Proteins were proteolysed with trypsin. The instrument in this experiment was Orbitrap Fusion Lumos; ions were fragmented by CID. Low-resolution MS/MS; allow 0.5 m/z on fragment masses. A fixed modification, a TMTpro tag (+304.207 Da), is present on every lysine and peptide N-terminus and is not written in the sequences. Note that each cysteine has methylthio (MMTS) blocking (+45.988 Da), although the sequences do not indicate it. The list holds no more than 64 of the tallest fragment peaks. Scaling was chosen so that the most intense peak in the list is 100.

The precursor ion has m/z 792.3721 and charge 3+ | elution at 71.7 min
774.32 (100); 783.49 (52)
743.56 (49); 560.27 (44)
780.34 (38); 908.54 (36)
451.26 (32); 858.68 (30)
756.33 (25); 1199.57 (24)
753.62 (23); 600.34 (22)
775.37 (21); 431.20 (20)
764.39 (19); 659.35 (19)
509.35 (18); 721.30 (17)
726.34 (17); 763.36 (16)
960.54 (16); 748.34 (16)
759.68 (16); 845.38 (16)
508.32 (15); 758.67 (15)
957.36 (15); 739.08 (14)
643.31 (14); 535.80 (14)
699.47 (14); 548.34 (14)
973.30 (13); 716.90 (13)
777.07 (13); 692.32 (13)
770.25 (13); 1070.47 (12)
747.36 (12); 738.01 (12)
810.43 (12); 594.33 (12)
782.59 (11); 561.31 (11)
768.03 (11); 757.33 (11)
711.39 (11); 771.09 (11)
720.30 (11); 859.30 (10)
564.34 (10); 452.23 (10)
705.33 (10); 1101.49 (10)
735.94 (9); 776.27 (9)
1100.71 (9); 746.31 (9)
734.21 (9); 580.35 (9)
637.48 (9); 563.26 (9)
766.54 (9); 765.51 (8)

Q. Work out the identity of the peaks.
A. 431.20 y3, 560.27 y4, 561.31 y4 isotope, 594.33 b3, 659.35 y5, 699.47 b10-H2O++, 774.32 y13-H2O++, 783.49 y13++, 810.43 b5, 845.38 y7, 908.54 b14++, 957.36 b6 or y16++, 960.54 y8, 1070.47 b7, 1199.57 b8

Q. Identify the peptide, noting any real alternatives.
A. ASMSEFLESEDGEVEQQR (confidence 0.99)

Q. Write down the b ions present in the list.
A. b3, b5, b7, b8 and b14.

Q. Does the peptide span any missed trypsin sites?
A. None were missed.

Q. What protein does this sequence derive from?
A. Polycomb protein SUZ12 (SUZ12, Q15022), residues 538 to 555.

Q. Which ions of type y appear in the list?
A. y3, y4, y5, y7, y8 and y13.